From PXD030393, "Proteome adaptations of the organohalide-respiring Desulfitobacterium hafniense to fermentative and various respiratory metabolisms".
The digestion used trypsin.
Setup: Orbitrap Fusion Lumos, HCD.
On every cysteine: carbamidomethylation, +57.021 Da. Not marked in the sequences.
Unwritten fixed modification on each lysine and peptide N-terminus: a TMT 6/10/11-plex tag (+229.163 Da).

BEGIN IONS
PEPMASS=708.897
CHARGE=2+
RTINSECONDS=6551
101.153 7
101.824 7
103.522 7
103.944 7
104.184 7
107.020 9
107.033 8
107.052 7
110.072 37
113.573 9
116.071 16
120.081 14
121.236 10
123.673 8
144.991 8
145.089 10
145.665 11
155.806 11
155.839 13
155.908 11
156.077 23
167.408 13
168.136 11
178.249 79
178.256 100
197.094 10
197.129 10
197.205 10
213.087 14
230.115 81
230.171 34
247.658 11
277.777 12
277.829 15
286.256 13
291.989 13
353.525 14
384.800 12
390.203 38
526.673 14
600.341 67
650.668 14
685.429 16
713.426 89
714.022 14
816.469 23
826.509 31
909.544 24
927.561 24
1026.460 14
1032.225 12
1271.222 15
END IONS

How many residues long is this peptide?
A total of 10 residues.

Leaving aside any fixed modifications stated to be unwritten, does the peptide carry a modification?
Yes, the peptide bears oxidation on M7.

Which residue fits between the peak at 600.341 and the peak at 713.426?
Observed 113.085, residue mass 113.084, matched to leucine or isoleucine (L/I).

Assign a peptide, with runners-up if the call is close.
CPLIITM[+15.9949]LPN
Probability correct: 99%
Other contenders: none close

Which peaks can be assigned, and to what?
213.09 y2-17 | 230.12 y2 | 230.17 whole tag | 390.20 b1 | 600.34 b3 | 685.43 a4 | 713.43 b4 | 826.51 b5 | 909.54 b6-18 | 927.56 b6